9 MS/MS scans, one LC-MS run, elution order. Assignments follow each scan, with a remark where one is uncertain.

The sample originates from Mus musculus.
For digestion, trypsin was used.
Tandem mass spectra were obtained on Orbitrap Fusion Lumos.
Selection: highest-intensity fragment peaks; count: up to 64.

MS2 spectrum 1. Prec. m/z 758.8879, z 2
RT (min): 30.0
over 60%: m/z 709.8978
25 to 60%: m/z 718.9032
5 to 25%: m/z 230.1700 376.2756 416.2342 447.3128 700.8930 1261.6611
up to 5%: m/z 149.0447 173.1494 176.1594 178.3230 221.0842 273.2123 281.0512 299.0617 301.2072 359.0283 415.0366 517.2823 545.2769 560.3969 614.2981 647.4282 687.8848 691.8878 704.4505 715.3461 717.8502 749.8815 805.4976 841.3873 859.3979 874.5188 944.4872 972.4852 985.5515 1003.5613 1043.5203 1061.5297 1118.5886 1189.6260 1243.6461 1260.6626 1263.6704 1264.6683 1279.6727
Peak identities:
| m/z | ion |
|---|---|
| 376.28 | y1 +K[TMT6plex] |
| 447.31 | y2 +A |
| 560.40 | y3 +I |
| 647.43 | y4 +S |
| 704.45 | y5 +G |
| 805.50 | y6 +T |
| 301.21 | b1 +[TMT6plex]-A |
| 416.23 | b2 +D |
| 545.28 | b3 +E |
| 874.52 | y7-H3PO4 |
| 1003.56 | y8-H3PO4 |
| 1118.59 | y9-H3PO4 |
| 614.30 | b4-H3PO4 |
| 715.35 | b5-H3PO4 |
| 859.40 | b7-H3PO4 |
| 1043.52 | b9-H3PO4 |
| 273.21 | a1 |
| 517.28 | a3 |
| 709.90 | p-H3PO4++ |
| 749.88 | p-H2O++ |
| 230.17 | tag ion |
Call: [TMT6plex]-ADES[Phospho]TGSIAK[TMT6plex]
Conf.: 99%
Error: +1.6 ppm
Share of listed intensity explained: 64%
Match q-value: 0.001

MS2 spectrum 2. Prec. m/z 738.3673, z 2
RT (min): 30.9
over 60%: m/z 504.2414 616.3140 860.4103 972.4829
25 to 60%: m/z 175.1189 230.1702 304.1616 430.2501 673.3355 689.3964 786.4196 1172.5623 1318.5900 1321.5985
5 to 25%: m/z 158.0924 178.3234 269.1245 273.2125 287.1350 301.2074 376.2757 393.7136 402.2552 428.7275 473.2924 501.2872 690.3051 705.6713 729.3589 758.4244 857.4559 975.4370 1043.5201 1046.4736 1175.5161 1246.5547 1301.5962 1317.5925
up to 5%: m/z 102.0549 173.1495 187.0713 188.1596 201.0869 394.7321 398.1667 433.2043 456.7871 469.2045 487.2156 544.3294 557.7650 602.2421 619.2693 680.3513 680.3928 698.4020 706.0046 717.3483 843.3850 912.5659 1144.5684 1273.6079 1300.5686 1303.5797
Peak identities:
| m/z | ion |
|---|---|
| 175.12 | y1 +R |
| 304.16 | y2 +E |
| 433.20 | y3 +E |
| 504.24 | y4 +A |
| 619.27 | y5 +D |
| 690.31 | y6 +A |
| 860.41 | y8 +GL |
| 975.44 | y9 +D |
| 1046.47 | y10 +A |
| 1175.52 | y11 +E |
| 301.21 | b1 +[TMT6plex]-A |
| 430.25 | b2 +E |
| 501.29 | b3 +A |
| 616.31 | b4 +D |
| 673.34 | b5 +G |
| 786.42 | b6 +L |
| 857.46 | b7 +A |
| 972.48 | b8 +D |
| 1043.52 | b9 +A |
| 1172.56 | b10 +E |
| 1301.60 | b11 +E |
| 158.09 | y1-NH3 |
| 287.14 | y2-NH3 |
| 487.22 | y4-NH3 |
| 602.24 | y5-NH3 |
| 843.39 | y8-NH3 |
| 273.21 | a1 |
| 402.26 | a2 |
| 473.29 | a3 |
| 758.42 | a6 |
| 1144.57 | a10 |
| 1273.61 | a11 |
| 729.36 | p-H2O++ |
| 187.07 | internal AD |
| 201.09 | internal EA |
| 102.05 | Imm-E |
| 230.17 | tag ion |
Call: [TMT6plex]-AEADGLADAEER
Conf.: 99%
Error: +6.6 ppm
Share of listed intensity explained: 79%
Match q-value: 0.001
Source protein: Myosin-4 (Myh4, Q5SX39)

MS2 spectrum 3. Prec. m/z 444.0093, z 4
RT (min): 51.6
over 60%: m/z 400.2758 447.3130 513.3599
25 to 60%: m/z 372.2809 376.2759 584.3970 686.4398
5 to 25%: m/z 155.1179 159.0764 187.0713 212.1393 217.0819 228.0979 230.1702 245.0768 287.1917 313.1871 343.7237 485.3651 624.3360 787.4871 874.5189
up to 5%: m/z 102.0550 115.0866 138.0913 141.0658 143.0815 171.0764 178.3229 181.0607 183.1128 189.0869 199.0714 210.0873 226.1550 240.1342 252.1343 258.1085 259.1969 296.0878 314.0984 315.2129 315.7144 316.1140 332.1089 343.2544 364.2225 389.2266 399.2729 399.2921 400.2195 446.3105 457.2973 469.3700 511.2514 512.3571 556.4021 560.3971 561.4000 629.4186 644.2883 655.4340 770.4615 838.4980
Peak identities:
| m/z | ion |
|---|---|
| 376.28 | y1 +K[TMT6plex] |
| 447.31 | y2 +A |
| 560.40 | y3 +I |
| 629.42 | y4 +S[Dehydrated] |
| 315.21 | y4++ |
| 686.44 | y5 +G |
| 343.72 | y5++ |
| 787.49 | y6 +T |
| 874.52 | y7 +S |
| 287.19 | b1 +[TMT6plex]-G |
| 400.28 | b2 +I |
| 513.36 | b3 +L |
| 584.40 | b4 +A |
| 655.43 | b5 +A |
| 770.46 | b6 +D |
| 259.20 | a1 |
| 372.28 | a2 |
| 485.37 | a3 |
| 556.40 | a4 |
| 115.09 | internal AA-CO |
| 141.07 | internal TG-H2O |
| 143.08 | internal AA |
| 155.12 | internal S[Dehydrated]I-CO |
| 159.08 | internal TG |
| 171.08 | internal ST-H2O |
| 183.11 | internal S[Dehydrated]I |
| 187.07 | internal AD |
| 189.09 | internal ST |
| 199.07 | internal ES-H2O |
| 210.09 | internal TGS[Dehydrated]-H2O |
| 217.08 | internal ES |
| 228.10 | internal TGS[Dehydrated] |
| 240.13 | internal GS[Dehydrated]I |
| 245.08 | internal DE |
| 258.11 | internal AAD |
| 314.10 | internal DES-H2O |
| 316.11 | internal ADE |
| 332.11 | internal DES |
| 102.06 | Imm-E |
| 230.17 | tag ion |
Call: [TMT6plex]-GILAADESTGS[Dehydrated]IAK[TMT6plex]
Conf.: 90%
Error: -0.3 ppm
Share of listed intensity explained: 88%
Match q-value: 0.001

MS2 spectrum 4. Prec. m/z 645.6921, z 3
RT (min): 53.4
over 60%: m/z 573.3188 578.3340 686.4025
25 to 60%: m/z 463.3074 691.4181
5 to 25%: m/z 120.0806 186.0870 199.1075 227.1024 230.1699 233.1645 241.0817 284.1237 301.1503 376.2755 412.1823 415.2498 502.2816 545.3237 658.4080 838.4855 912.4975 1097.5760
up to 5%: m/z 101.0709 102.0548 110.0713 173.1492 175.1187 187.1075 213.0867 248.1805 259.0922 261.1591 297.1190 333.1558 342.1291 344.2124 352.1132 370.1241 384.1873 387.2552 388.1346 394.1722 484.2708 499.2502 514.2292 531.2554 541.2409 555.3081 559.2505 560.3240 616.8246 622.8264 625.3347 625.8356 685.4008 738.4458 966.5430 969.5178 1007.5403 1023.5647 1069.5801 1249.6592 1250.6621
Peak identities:
| m/z | ion |
|---|---|
| 376.28 | y1 +K[TMT6plex] |
| 463.31 | y2 +S |
| 578.33 | y3 +D |
| 691.42 | y4 +I |
| 838.49 | y5 +F |
| 966.54 | y6 +Q |
| 1023.56 | y7 +G |
| 1249.66 | y9 +PE |
| 625.33 | y9++ |
| 344.21 | b1 +[TMT6plex]-N |
| 415.25 | b2 +A |
| 502.28 | b3 +S |
| 573.32 | b4 +A |
| 686.40 | b5 +I |
| 912.50 | b7 +PE |
| 969.52 | b8 +G |
| 1097.58 | b9 +Q |
| 560.32 | y3-H2O |
| 616.82 | y9-NH3++ |
| 484.27 | b3-H2O |
| 555.31 | b4-H2O |
| 387.26 | a2 |
| 545.32 | a4 |
| 658.41 | a5 |
| 1069.58 | a9 |
| 186.09 | internal GQ |
| 199.11 | internal PE-CO |
| 227.10 | internal PE |
| 233.16 | internal FI-CO |
| 261.16 | internal FI |
| 284.12 | internal PEG |
| 333.16 | internal GQF |
| 412.18 | internal PEGQ |
| 559.25 | internal PEGQF |
| 101.07 | Imm-Q |
| 102.05 | Imm-E |
| 120.08 | Imm-F |
| 230.17 | tag ion |
| 1250.66 | y9 M+1 |
Call: [TMT6plex]-NASAIPEGQFIDSK[TMT6plex]
Conf.: 99%
Error: +1.5 ppm
Share of listed intensity explained: 87%
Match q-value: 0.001

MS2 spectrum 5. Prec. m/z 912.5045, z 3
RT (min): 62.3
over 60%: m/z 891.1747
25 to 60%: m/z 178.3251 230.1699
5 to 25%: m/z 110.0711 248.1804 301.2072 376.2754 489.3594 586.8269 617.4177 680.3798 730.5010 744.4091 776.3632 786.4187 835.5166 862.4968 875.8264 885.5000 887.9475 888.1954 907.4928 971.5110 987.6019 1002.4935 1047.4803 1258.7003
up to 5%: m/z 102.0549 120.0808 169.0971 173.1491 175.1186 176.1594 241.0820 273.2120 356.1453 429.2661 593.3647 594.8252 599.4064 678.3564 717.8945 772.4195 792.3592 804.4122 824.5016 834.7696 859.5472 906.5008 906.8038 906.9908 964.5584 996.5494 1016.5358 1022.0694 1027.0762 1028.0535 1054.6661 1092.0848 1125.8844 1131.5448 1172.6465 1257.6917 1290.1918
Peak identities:
| m/z | ion |
|---|---|
| 376.28 | y1 +K[TMT6plex] |
| 489.36 | y2 +L |
| 617.42 | y3 +Q |
| 730.50 | y4 +I |
| 859.55 | y5 +E |
| 987.60 | y6 +Q |
| 996.55 | y12++ |
| 301.21 | b1 +[TMT6plex]-A |
| 429.27 | b2 +Q |
| 744.41 | b4 +K[Lactyl]D |
| 1002.49 | b6 +EE |
| 680.38 | b7++ +K[TMT6plex] |
| 599.41 | y3-H2O |
| 964.56 | y12-CH4SO++ |
| 273.21 | a1 |
| 891.17 | p-CH4SO+++ |
| 906.50 | p-H2O+++ |
| 102.05 | Imm-E |
| 230.17 | tag ion |
Call: [TMT6plex]-AQK[Lactyl]DEEK[TMT6plex]M[Oxidation]EIQEIQLK[TMT6plex]
Conf.: 70%

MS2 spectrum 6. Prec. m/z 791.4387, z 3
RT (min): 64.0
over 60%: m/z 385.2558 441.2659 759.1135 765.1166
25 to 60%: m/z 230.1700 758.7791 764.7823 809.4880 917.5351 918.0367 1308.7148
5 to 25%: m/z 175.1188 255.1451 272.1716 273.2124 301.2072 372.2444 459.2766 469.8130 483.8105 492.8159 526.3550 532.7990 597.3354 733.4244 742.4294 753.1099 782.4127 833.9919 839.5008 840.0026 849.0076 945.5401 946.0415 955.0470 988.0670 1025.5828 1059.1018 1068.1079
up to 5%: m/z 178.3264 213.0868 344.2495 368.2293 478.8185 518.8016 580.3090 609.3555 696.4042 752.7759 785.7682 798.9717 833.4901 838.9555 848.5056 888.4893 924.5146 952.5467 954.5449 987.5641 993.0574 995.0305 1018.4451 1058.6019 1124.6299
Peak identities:
| m/z | ion |
|---|---|
| 175.12 | y1 +R |
| 272.17 | y2 +P |
| 385.26 | y3 +L |
| 597.34 | y5 +PN[Deamidated] |
| 696.40 | y6 +V |
| 809.49 | y7 +L |
| 924.51 | y8 +D |
| 301.21 | b1 +[TMT6plex]-A |
| 372.24 | b2 +A |
| 459.28 | b3 +S |
| 492.82 | b6++ +PAK[TMT6plex] |
| 782.41 | b11++ |
| 838.96 | b12++ +L |
| 888.49 | b13++ +V |
| 255.15 | y2-NH3 |
| 368.23 | y3-NH3 |
| 580.31 | y5-NH3 |
| 987.56 | y17-H3PO4++ |
| 441.27 | b3-H2O |
| 609.36 | b5-H2O |
| 483.81 | b6-H2O++ |
| 733.42 | b11-H3PO4++ |
| 839.50 | b13-H3PO4++ |
| 945.54 | b15-H3PO4++ |
| 273.21 | a1 |
| 344.25 | a2 |
| 758.78 | p-H3PO4+++ |
| 785.77 | p-NH3+++ |
| 213.09 | internal PN[Deamidated] |
| 526.36 | internal PAK[TMT6plex] |
| 230.17 | tag ion |
| 759.11 | p-H3PO4+++ M+1 |
| 840.00 | b13-H3PO4++ M+1 |
| 946.04 | b15-H3PO4++ M+1 |
| 988.07 | y17-H3PO4++ M+1 |
Call: [TMT6plex]-AASPAK[TMT6plex]PSS[Phospho]LDLVPN[Deamidated]LPR
Conf.: 90%
Error: +1.0 ppm
Share of listed intensity explained: 62%
Source protein: Synaptopodin (Synpo, Q8CC35)

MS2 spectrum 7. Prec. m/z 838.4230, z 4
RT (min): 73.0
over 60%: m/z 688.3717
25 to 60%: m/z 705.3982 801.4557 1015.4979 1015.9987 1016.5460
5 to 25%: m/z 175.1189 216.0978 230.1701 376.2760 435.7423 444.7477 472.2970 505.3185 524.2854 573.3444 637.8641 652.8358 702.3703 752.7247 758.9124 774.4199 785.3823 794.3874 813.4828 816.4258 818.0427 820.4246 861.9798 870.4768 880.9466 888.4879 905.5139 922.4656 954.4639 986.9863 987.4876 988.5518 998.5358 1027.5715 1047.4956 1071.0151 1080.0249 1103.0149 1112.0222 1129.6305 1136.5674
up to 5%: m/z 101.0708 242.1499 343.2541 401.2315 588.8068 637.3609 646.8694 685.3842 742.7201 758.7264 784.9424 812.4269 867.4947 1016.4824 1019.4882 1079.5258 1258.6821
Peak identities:
| m/z | ion |
|---|---|
| 376.28 | y1 +K[TMT6plex] |
| 505.32 | y2 +E |
| 705.40 | y4 +AE |
| 820.42 | y5 +N[Deamidated] |
| 524.29 | y7++ +AR |
| 588.81 | y8++ +E |
| 652.84 | y9++ +Q |
| 702.37 | y10++ +V |
| 758.91 | y11++ +I |
| 816.43 | y12++ +D |
| 880.95 | y13++ +E |
| 954.46 | y14++ +M[Oxidation] |
| 1047.50 | y16++ +GE |
| 343.25 | b1 +[TMT6plex]-L |
| 472.30 | b2 +E |
| 573.34 | b3 +T |
| 688.37 | b4 +D |
| 801.46 | b5 +I |
| 888.49 | b6 +S |
| 1016.55 | b7 +Q |
| 1129.63 | b8 +I |
| 922.47 | y14-CH4SO++ |
| 1015.50 | y16-CH4SO++ |
| 1103.01 | y17-NH3++ |
| 870.48 | b6-H2O |
| 998.54 | b7-H2O |
| 988.55 | a7 |
| 216.10 | internal SQ |
| 242.15 | internal QI |
| 101.07 | Imm-Q |
| 230.17 | tag ion |
| 1016.00 | y16-CH4SO++ M+1 |
Call: [TMT6plex]-LETDISQIQGEM[Oxidation]EDIVQEARN[Deamidated]AEEK[TMT6plex]
Conf.: 98%
Error: +0.8 ppm
Share of listed intensity explained: 74%
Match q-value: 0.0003

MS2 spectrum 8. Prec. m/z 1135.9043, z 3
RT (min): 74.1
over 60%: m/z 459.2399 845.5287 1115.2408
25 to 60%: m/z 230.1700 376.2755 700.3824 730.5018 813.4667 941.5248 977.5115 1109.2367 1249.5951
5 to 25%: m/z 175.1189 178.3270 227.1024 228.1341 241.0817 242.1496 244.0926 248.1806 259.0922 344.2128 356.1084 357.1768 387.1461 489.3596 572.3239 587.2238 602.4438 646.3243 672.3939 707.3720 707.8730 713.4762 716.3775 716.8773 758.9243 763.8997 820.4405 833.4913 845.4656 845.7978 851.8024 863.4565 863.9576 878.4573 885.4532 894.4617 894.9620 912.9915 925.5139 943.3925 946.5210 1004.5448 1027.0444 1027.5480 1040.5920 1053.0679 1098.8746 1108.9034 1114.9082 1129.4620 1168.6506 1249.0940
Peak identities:
| m/z | ion |
|---|---|
| 376.28 | y1 +K[TMT6plex] |
| 489.36 | y2 +I |
| 602.44 | y3 +L |
| 730.50 | y4 +Q |
| 845.53 | y5 +D |
| 344.21 | b1 +[TMT6plex]-N |
| 459.24 | b2 +D |
| 572.32 | b3 +L |
| 700.38 | b4 +Q |
| 813.47 | b5 +L |
| 941.52 | b6 +Q |
| 1040.59 | b7 +V |
| 1168.65 | b8 +Q |
| 713.48 | y4-NH3 |
| 228.13 | internal QV |
| 241.08 | internal EE-H2O |
| 242.15 | internal LQ |
| 244.09 | internal DQ |
| 259.09 | internal EE |
| 357.18 | internal DLQ |
| 230.17 | tag ion |
Call: [TMT6plex]-NDLQLQVQAEAEGLADAEERC[Methylthio]DQLIK[TMT6plex] with an M+2 precursor
Conf.: 98%
Share of listed intensity explained: 50%
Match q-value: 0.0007
Source protein: Myosin-2 (Myh2, G3UW82)

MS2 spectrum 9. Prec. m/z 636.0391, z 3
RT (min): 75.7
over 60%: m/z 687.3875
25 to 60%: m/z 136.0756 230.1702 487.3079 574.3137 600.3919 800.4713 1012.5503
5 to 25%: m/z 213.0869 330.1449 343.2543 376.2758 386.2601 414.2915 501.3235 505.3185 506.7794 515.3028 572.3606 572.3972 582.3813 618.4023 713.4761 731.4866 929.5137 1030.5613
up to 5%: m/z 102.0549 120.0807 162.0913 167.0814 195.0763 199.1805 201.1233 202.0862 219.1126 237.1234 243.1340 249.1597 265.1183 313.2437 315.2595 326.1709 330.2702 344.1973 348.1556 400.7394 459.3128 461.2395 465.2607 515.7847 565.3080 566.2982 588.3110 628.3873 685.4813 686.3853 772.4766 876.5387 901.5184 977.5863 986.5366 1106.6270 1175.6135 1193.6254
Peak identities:
| m/z | ion |
|---|---|
| 376.28 | y1 +K[TMT6plex] |
| 487.31 | y2 +E[Dehydrated] |
| 600.39 | y3 +L |
| 713.48 | y4 +L |
| 876.54 | y5 +Y |
| 977.59 | y6 +T |
| 1106.63 | y7 +E |
| 343.25 | b1 +[TMT6plex]-L |
| 414.29 | b2 +A |
| 501.32 | b3 +S |
| 572.36 | b4 +A |
| 687.39 | b5 +D |
| 800.47 | b6 +I |
| 929.51 | b7 +E |
| 1030.56 | b8 +T |
| 1193.63 | b9 +Y |
| 582.38 | y3-H2O |
| 1012.55 | b8-H2O |
| 1175.61 | b9-H2O |
| 315.26 | a1 |
| 772.48 | a6 |
| 901.52 | a7 |
| 237.12 | internal TY-CO |
| 243.13 | internal IE |
| 265.12 | internal TY |
| 102.05 | Imm-E |
| 136.08 | Imm-Y |
| 230.17 | tag ion |
Call: [TMT6plex]-LASADIETYLLE[Dehydrated]K[TMT6plex]
Conf.: 70%